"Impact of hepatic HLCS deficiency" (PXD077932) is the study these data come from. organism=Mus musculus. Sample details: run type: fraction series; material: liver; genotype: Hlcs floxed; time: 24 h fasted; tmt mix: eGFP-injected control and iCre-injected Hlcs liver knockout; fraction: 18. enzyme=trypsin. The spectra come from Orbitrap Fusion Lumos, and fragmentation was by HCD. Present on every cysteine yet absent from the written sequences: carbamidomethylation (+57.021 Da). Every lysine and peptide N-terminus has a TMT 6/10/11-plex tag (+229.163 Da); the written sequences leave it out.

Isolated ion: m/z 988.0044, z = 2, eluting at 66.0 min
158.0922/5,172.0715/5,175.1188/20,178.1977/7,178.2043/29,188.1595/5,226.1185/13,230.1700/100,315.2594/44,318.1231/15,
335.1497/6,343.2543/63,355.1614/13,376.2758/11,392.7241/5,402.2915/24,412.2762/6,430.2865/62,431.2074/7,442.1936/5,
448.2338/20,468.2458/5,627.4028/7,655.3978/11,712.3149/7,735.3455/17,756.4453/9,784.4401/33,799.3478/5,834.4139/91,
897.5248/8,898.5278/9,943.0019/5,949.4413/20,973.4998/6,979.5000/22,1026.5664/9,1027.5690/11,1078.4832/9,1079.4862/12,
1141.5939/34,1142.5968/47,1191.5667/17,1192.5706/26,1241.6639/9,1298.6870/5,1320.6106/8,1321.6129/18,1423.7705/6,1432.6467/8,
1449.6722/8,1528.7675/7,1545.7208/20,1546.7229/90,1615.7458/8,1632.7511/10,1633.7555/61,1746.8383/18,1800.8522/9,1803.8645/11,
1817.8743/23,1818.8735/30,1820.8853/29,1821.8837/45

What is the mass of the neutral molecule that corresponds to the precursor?
Result 1973.994 Da; calc: (m/z − 1.00728) × 2.

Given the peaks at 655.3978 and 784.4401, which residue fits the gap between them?
It works out to 129.0423, which fits glutamate (E) (residue mass 129.0426).

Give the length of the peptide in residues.
15 amino acid residues.

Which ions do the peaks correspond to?
158.0922 = y1-NH3, 175.1188 = y1, 226.1185 = PQ internal, 230.1700 = cleaved tag, 315.2594 = a1, 318.1231 = y2-NH3, 335.1497 = y2, 343.2543 = b1, 355.1614 = PQE internal, 402.2915 = a2, 412.2762 = b2-H2O, 430.2865 = b2, 431.2074 = y3-NH3, 442.1936 = SPQE internal, 448.2338 = y3, 468.2458 = PQEL internal, 627.4028 = a4, 655.3978 = b4, 712.3149 = PQELED internal, 735.3455 = y6, 756.4453 = a5, 784.4401 = b5, 834.4139 = y7, 897.5248 = b6, 898.5278 = b6+i, 949.4413 = y8, 1026.5664 = b7, 1027.5690 = b7+i, 1078.4832 = y9, 1079.4862 = y9+i, 1141.5939 = b8, 1142.5968 = b8+i, 1191.5667 = y10, 1320.6106 = y11, 1545.7208 = y13, 1632.7511 = y14

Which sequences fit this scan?
LSPQELEDVGTELCR, probability 99%